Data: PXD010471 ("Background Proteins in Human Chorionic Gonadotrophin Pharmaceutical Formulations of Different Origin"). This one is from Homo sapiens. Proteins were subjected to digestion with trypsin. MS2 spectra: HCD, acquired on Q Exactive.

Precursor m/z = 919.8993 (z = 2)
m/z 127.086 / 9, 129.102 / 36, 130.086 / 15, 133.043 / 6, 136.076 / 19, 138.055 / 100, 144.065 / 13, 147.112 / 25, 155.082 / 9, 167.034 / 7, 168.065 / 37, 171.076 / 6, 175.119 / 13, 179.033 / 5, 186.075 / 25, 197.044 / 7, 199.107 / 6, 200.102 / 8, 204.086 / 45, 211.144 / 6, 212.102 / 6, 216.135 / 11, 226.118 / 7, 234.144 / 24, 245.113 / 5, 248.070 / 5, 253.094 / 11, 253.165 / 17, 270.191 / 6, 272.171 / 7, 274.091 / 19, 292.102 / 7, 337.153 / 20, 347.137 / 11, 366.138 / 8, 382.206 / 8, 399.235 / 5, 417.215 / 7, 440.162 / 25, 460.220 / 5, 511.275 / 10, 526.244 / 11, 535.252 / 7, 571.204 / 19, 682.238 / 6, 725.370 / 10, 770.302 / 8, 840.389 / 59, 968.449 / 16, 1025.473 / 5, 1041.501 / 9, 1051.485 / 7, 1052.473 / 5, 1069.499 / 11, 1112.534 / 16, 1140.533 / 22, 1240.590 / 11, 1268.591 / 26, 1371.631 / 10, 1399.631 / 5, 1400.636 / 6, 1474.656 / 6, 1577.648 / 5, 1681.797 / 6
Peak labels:
147.112 → y1
234.144 → y2
337.153 → y3
440.162 → y4
571.204 → y5
770.302 → y7
270.191 → b2
399.235 → b3
725.370 → b5
840.389 → b6
968.449 → b7
1069.499 → b8
535.252 → b8^2
1140.533 → b9
1268.591 → b10
1399.631 → b11
129.102 → y1-H2O
130.086 → y1-NH3
216.135 → y2-H2O
682.238 → y6-NH3
253.165 → b2-NH3
382.206 → b3-NH3
1051.485 → b8-H2O
1052.473 → b8-NH3
526.244 → b8-H2O^2
1041.501 → a8
1112.534 → a9
1240.590 → a10
1371.631 → a11
200.102 → internal AQ
136.076 → imm Y
1400.636 → b11 iso1
Ranked matches:
1. LREYYDQTAQMCCSK (confident)
PTMs: none; Molecular formula: C76H119N21O26S3; Theoretical neutral mass: 1837.7797 Da; Error: +2.3 ppm; Intensity explained: 53%; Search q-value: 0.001; Organism: Homo sapiens; Precursor neutral mass: 1837.784 Da; Residues the ladder does not order: L1-R2